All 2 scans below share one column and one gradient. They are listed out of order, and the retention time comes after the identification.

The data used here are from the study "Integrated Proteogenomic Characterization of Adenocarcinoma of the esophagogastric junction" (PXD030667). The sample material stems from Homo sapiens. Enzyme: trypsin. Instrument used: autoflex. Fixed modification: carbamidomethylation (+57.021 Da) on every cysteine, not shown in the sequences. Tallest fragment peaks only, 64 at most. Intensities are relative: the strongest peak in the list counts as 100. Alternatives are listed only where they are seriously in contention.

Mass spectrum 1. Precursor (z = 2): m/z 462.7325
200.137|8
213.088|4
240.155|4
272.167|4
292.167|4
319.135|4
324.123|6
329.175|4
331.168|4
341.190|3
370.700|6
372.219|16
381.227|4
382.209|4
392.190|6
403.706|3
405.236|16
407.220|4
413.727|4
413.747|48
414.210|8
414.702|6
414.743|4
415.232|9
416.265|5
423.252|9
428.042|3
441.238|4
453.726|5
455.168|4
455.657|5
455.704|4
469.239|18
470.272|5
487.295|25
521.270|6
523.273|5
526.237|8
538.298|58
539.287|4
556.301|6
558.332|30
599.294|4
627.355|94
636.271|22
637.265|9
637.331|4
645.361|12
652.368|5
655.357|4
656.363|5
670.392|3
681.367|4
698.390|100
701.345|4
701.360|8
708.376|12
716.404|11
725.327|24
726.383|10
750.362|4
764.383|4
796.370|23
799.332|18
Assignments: 416.265 (y3 +QLR); 487.295 (y4 +A); 558.332 (y5 +A); 725.327 (y6 +S[+79.9663]); 796.370 (y7 +A); 200.137 (b2 +KA); 637.265 (b6); 319.135 (b6++); 750.362 (b7 +L); 470.272 (y4-NH3); 627.355 (y6-H3PO4); 698.390 (y7-H3PO4); 539.287 (b6-H3PO4); 652.368 (b7-H3PO4); 413.747 (prec-H3PO4++); 453.726 (prec-H2O++)
Peptide: KAS[+79.9663]AAQLR
Match probability: 0.99
tR = 10.2 min

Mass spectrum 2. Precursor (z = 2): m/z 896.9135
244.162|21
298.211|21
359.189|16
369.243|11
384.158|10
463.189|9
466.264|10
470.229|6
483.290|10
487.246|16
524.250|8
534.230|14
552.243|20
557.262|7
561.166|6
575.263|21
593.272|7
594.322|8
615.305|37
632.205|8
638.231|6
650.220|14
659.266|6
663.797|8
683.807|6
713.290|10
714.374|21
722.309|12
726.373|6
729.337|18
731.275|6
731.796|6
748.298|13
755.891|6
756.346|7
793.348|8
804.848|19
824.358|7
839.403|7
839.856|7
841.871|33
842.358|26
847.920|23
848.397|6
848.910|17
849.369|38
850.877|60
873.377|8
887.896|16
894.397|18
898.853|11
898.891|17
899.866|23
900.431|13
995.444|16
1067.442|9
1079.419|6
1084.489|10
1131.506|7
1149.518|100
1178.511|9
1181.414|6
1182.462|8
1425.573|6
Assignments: 244.162 (y2 +PK); 359.189 (y3 +D); 487.246 (y4 +Q); 615.305 (y5 +Q); 714.374 (y6 +V); 900.431 (y8 +GE); 1067.442 (y9 +S[+79.9663]); 534.230 (y9++); 1182.462 (y10 +D); 748.298 (y13++ +ANQ); 804.848 (y14++ +L); 298.211 (b3 +ALL); 369.243 (b4 +A); 483.290 (b5 +N); 726.373 (b7 +QD); 1079.419 (b10 +S[+79.9663]GE); 1178.511 (b11 +V); 470.229 (y4-NH3); 1084.489 (y10-H3PO4); 663.797 (y12-H3PO4++); 466.264 (b5-NH3); 594.322 (b6-NH3); 847.920 (prec-H3PO4++); 887.896 (prec-H2O++)
Peptide: ALLANQDS[+79.9663]GEVQQDPK
Match probability: 0.99
tR = 29.6 min